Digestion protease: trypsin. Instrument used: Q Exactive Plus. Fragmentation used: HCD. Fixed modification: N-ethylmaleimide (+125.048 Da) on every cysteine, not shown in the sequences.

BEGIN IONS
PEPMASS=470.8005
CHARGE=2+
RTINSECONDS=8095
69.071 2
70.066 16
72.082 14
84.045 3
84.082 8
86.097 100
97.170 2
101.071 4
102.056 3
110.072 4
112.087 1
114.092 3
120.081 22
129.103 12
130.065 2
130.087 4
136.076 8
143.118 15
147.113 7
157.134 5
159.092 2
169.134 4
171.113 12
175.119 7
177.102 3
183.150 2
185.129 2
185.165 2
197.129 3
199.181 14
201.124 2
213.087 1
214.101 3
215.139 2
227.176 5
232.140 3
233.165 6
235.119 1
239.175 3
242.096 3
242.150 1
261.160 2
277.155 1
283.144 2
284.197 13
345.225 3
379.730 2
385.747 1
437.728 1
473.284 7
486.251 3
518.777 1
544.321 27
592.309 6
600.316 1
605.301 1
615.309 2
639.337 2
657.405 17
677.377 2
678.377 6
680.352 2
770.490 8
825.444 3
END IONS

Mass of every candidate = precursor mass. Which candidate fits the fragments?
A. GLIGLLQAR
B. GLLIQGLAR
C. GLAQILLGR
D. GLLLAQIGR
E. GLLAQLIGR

Answer: D

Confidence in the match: 0.99
Explained peaks: 86.097 = imm(L/I), 544.321 = y5+, 657.405 = y6+, 143.118 = a2+, 199.181 = int LL-CO, 284.197 = b3+, 171.113 = b2+, 770.490 = y7+, 175.119 = y1+, 473.284 = y4+, 227.176 = int LL, 157.134 = int LA-CO, 101.071 = imm(Q), 84.045 = imm(Q-NH3), 232.140 = y2+, 345.225 = y3+, 185.129 = int LA, 112.087 = imm(R-NH3), 242.150 = int QI, 385.747 = y7++